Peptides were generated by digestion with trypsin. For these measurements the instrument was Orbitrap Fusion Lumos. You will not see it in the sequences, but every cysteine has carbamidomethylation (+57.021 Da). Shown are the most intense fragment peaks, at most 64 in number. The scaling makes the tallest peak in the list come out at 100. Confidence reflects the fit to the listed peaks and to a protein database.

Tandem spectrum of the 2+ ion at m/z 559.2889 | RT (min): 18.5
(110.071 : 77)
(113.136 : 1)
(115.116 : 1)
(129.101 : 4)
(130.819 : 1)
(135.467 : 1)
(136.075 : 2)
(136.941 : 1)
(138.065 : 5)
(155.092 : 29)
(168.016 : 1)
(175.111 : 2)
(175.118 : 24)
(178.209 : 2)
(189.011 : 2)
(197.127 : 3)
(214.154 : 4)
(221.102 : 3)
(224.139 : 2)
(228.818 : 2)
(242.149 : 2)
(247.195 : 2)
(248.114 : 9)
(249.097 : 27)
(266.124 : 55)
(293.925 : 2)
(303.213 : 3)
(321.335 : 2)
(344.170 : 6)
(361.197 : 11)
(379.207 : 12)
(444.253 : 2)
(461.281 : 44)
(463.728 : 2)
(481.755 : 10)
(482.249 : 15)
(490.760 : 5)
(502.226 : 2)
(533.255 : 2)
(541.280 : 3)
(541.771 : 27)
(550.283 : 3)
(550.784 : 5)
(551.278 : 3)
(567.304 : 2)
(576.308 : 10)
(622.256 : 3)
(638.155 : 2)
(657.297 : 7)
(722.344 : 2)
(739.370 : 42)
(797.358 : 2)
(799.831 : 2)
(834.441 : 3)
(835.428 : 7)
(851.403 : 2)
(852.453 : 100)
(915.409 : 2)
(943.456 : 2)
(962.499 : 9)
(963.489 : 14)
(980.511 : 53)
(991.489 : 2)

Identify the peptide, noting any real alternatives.
HQIYDGTKR
Match confidence: 99%

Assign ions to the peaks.
175.12 = y1 | 303.21 = y2 | 461.28 = y4 | 576.31 = y5 | 739.37 = y6 | 852.45 = y7 | 980.51 = y8 | 490.76 = y8²⁺ | 266.12 = b2 | 379.21 = b3 | 657.30 = b5 | 943.46 = b8 | 444.25 = y4-NH3 | 722.34 = y6-NH3 | 834.44 = y7-H2O | 835.43 = y7-NH3 | 962.50 = y8-H2O | 963.49 = y8-NH3 | 481.76 = y8-H2O²⁺ | 482.25 = y8-NH3²⁺ | 248.11 = b2-H2O | 249.10 = b2-NH3 | 361.20 = b3-H2O | 797.36 = b7-H2O | 550.28 = precursor-H2O²⁺ | 214.15 = internal QI-CO | 242.15 = internal QI | 110.07 = imm. H | 136.08 = imm. Y

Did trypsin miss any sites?
Cleavage was missed after K8, for a total of 1.